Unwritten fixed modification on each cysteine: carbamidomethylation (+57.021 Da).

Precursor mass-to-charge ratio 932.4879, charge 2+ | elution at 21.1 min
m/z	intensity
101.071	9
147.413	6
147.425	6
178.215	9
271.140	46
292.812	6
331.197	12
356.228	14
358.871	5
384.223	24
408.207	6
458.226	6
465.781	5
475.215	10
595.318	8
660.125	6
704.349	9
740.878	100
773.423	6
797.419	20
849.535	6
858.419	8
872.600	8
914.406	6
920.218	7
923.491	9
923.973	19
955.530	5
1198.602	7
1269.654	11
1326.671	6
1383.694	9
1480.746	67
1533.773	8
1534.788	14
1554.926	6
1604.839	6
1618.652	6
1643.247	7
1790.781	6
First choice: AAQLPGGPAAAGEQRASPSK
Probability: 0.90
PTMs: none
Formula: C78H130N26O27
Theoretical neutral mass: 1862.9599 Da
Intensity explained: 69%
Backbone bonds with an ion: 7 of 19
Residues whose order the peaks leave open: A1-Q3, P8-E13, Q14-S17, P18-K20
Ion assignments: 740.878 is y16^2; 1480.746 is y16; 271.140 is b3; 384.223 is b4; 797.419 is y17^2; 923.973 is p-NH3^2; 356.228 is a4; 1534.788 is b17 iso1; 331.197 is y3; 1269.654 is y13; 1383.694 is y15; 101.071 is immonium Q; 1533.773 is b17; 595.318 is b7; 1326.671 is y14; 773.423 is y7

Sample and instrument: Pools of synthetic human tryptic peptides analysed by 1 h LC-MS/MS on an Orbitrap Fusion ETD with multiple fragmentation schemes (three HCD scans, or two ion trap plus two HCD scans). The sample: run type: standard. For these spectra the fragmentation method was HCD. Origin: chemical peptide synthesis.